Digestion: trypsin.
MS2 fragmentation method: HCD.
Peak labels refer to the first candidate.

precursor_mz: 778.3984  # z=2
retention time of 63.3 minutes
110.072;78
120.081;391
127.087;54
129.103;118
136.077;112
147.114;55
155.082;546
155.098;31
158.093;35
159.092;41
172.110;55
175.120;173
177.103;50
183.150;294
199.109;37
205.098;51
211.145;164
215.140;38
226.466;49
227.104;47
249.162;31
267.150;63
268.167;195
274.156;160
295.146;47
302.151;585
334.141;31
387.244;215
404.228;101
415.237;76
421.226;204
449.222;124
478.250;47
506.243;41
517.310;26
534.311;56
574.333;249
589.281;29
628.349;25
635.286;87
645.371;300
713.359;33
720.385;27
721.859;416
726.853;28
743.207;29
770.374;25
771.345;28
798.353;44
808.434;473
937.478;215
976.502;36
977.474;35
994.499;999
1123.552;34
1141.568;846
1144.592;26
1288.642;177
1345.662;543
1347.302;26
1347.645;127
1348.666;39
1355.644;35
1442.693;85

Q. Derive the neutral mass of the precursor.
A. (m/z − 1.00728) × 2 = 1554.782 Da.

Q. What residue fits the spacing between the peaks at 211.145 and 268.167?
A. Delta = 57.022; match: glycine (G) (residue mass 57.021).

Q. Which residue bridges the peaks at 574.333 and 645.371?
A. Here the gap is 71.038, a match for alanine (A) with its residue mass of 71.037.

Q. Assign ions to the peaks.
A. y1 at 175.120; y4 at 404.228; y5 at 517.310; y6 at 574.333; y7 at 645.371; y8 at 808.434; y9 at 937.478; y10 at 994.499; y11 at 1141.568; y12 at 1288.642; y13 at 1345.662; y14(2+) at 721.859; b2 at 211.145; b3 at 268.167; b4 at 415.237; y1-NH3 at 158.093; y7-NH3 at 628.349; y10-NH3 at 977.474; y11-H2O at 1123.552; a2 at 183.150; internal PG-CO at 127.087; internal PG at 155.082; internal GF-CO at 177.103; internal GF at 205.098; internal LT at 215.140; internal FF-CO at 267.150; internal FF at 295.146; internal PGF at 302.151; internal FGE at 334.141; internal PGFF at 449.222; internal PGFFG at 506.243; internal PGFFGE at 635.286; Imm-F at 120.081; Imm-Y at 136.077

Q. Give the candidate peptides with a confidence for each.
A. LPGFFGEYAGLTGAR
Reliability: firm, 98%
Runners-up: -

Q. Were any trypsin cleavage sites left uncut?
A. The peptide contains none.

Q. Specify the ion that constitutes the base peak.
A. m/z: 994.499 | Ion: y10 | Description: the last 10 residues (GEYAGLTGAR), charge 1+